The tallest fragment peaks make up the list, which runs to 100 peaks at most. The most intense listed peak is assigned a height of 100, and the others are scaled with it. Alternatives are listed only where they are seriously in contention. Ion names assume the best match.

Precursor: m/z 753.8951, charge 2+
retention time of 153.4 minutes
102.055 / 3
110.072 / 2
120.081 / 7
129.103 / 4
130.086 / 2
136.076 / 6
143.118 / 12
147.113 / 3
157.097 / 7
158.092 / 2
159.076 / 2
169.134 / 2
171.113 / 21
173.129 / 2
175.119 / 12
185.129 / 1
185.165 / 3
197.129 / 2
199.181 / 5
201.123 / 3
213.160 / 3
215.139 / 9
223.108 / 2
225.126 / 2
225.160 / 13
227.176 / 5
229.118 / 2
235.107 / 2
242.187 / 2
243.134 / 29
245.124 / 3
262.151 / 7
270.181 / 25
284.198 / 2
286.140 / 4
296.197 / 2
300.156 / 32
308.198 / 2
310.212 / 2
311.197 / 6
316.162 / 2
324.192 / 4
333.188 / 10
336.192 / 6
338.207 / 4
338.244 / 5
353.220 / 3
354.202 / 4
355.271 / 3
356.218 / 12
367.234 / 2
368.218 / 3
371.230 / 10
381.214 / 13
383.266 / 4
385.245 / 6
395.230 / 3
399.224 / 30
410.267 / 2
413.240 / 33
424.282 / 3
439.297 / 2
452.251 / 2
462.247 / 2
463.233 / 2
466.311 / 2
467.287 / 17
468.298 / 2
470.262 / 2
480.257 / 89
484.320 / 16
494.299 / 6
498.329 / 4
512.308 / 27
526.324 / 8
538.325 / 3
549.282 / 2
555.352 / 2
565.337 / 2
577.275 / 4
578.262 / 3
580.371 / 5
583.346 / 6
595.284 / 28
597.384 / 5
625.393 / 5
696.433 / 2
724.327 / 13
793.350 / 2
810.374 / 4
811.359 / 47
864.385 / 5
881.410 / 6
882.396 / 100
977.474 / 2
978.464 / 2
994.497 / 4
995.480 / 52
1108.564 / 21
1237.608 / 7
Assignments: y1 +R = 175.119; y2 +S = 262.151; y3 +A = 333.188; y4 +F = 480.257; y5 +N[Deamidated] = 595.284; y6 +E = 724.327; y7 +S = 811.359; y8 +A = 882.396; y9 +I = 995.480; y10 +L = 1108.564; y11 +E = 1237.608; b2 +VG = 157.097; b3 +L = 270.181; b4 +E = 399.224; b5 +L = 512.308; b6 +I = 625.393; b7 +A = 696.433; y1-NH3 = 158.092; y2-NH3 = 245.124; y3-NH3 = 316.162; y4-H2O = 462.247; y4-NH3 = 463.233; y5-H2O = 577.275; y5-NH3 = 578.262; y7-H2O = 793.350; y8-H2O = 864.385; y9-H2O = 977.474; b4-H2O = 381.214; b5-H2O = 494.299; a2 = 129.103; a3 = 242.187; a4 = 371.230; int(GL-CO) = 143.118; int(AS) = 159.076; int(GL) = 171.113; int(IA) = 185.129; int(LI-CO) = 199.181; int(LE-CO) = 215.139; int(LE-H2O) = 225.126; int(LI) = 227.176; int(LE) = 243.134; int(GLE) = 300.156; int(LEL-H2O) = 338.207; int(LEL) = 356.218; int(LIAS) = 385.245; int(GLEL) = 413.240; E immonium = 102.055; F immonium = 120.081
Peptide call: VGLELIASEN[Deamidated]FASR
P(correct): 0.99
Modified residues: deamidation on N10
Intensity explained: 78%
Cleavages seen: 12 of 13
Source protein: Serine hydroxymethyltransferase, cytosolic (SHMT1, P34896)
Species: Homo sapiens

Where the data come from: The material is from Homo sapiens. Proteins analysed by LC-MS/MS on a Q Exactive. enzyme=trypsin. The method of fragmentation was HCD.